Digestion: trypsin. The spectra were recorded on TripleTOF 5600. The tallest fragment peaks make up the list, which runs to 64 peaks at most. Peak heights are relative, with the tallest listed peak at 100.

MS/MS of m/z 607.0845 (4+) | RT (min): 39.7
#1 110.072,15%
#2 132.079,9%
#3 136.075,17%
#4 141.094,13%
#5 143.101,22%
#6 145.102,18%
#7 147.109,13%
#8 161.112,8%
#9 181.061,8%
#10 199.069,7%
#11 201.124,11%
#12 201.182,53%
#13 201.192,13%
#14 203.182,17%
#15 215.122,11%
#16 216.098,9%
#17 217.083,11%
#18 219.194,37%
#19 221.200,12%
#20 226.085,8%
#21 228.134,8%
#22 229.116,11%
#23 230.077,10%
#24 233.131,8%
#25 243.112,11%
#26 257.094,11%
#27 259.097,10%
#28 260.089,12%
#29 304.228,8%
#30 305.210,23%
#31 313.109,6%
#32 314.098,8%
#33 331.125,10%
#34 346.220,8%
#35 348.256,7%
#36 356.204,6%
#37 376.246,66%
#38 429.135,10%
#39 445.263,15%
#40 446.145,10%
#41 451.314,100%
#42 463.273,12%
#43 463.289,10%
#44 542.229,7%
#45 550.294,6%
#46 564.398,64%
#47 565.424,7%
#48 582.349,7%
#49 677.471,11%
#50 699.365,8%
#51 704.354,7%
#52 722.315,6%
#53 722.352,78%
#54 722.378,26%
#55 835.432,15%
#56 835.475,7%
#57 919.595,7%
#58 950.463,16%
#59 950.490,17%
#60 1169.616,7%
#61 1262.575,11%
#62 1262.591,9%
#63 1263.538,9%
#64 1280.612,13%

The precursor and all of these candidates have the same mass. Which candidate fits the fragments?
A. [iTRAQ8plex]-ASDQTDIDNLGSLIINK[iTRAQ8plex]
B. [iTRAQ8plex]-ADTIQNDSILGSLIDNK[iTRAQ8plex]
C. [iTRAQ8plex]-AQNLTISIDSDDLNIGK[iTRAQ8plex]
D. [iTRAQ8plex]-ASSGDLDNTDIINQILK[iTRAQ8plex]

D, namely [iTRAQ8plex]-ASSGDLDNTDIINQILK[iTRAQ8plex]. Ion matches (b and y): 3 for A, 3 for B, 2 for C and 9 for D.

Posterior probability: 99%
Fragment matches:
* 305.210 = cleaved tag
* 348.256 = a1+
* 376.246 = b1+
* 445.263 = b2-H2O+
* 446.145 = int(DNTD)
* 451.314 = y1+
* 463.289 = b2+
* 564.398 = y2+
* 677.471 = y3+
* 704.354 = b5-H2O+
* 722.352 = b5+
* 835.432 = b6+
* 919.595 = y5+
* 950.463 = b7+
* 1262.575 = b10-H2O+
* 1263.538 = b10-NH3+
* 1280.612 = b10+